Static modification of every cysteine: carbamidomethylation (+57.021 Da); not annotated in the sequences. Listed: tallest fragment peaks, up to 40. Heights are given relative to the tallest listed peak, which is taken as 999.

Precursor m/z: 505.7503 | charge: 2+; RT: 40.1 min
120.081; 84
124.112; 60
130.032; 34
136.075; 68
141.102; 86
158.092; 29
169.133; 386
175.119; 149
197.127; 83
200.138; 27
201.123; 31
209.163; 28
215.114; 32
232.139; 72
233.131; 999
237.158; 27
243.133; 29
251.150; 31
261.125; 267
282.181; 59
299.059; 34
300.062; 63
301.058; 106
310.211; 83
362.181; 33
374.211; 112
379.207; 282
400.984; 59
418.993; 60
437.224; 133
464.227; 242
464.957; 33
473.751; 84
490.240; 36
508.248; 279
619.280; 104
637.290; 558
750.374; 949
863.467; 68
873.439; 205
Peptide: M(ox)ILEEFGR, 99%
Modifications: oxidation on M1
Chemical formula: C44H71N11O14S
Monoisotopic mass: 1009.4903 Da
Precursor error: -4.2 ppm
Intensity explained: 71%
Neutral mass: 1009.486 Da
Annotation: {"175.119": "y1", "232.139": "y2", "379.207": "y3", "508.248": "y4", "637.290": "y5", "750.374": "y6", "863.467": "y7", "261.125": "b2", "374.211": "b3", "158.092": "y1-NH3", "215.114": "y2-NH3", "362.181": "y3-NH3", "490.240": "y4-H2O", "619.280": "y5-H2O", "197.127": "b2-CH4SO", "310.211": "b3-CH4SO", "233.131": "a2", "473.751": "p-CH4SO^2+", "243.133": "int LE", "120.081": "imm(F)"}

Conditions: Species: Homo sapiens. Proteins were subjected to digestion with trypsin. Which fragmentation method? HCD.